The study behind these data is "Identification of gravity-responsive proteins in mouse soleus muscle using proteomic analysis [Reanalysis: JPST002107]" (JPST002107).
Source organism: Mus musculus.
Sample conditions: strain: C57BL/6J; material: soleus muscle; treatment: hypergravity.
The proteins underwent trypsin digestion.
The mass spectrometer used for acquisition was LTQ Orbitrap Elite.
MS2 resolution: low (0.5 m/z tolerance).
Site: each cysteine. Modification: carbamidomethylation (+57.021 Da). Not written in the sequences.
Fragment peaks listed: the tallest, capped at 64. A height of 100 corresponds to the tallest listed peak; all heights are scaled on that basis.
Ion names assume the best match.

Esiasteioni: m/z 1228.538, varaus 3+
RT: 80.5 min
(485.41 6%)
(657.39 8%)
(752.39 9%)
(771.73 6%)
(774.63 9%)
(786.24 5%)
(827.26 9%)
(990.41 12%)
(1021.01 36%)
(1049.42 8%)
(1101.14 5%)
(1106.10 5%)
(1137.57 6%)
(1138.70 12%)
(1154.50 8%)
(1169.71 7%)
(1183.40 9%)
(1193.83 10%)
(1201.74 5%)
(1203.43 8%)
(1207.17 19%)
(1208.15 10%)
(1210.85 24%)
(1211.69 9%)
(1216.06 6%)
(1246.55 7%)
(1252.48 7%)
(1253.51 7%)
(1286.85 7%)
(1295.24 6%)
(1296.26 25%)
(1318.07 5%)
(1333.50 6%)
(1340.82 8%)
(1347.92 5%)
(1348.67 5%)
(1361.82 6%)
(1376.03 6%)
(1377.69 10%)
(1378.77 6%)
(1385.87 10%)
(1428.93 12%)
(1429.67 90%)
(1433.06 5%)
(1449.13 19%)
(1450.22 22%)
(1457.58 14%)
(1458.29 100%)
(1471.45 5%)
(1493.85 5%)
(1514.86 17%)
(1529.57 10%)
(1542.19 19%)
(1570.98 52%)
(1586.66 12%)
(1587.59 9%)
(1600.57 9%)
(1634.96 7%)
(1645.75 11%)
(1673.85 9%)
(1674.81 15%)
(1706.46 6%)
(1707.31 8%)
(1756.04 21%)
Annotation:
485.41,y3 +FYR
657.39,y5 +GD
786.24,y6 +E
990.41,y8 +GF
1137.57,y9 +F
1252.48,y10 +D
1529.57,y13 +GGY
1586.66,y14 +G
1428.93,y28(2+)
1457.58,y29(2+) +G
1706.46,y35(2+)
827.26,b10
1361.82,b16
1049.42,b24(2+)
1376.03,b31(2+)
1600.57,b35(2+)
752.39,b9-18
1673.85,b36(2+) or y15
1253.51,y10 iso1
1587.59,y14 iso1
Leading candidate: GSQGSQGPAGPP[Oxidation]GPP[Oxidation]GPP[Oxidation]GP[Oxidation]P[Oxidation]GVSGGGYDFGFEGDFYR, 0.10 or GSQGSQGPAGPP[Oxidation]GP[Oxidation]P[Oxidation]GPP[Oxidation]GPP[Oxidation]GVSGGGYDFGFEGDFYR, 0.05 or GSQGSQGPAGPP[Oxidation]GPP[Oxidation]GP[Oxidation]P[Oxidation]GPP[Oxidation]GVSGGGYDFGFEGDFYR, 0.05 or GSQGSQGPAGP[Oxidation]P[Oxidation]GPP[Oxidation]GPP[Oxidation]GPP[Oxidation]GVSGGGYDFGFEGDFYR, 0.05
The doubt is over which residue is modified.
Observed mass: 3682.592 Da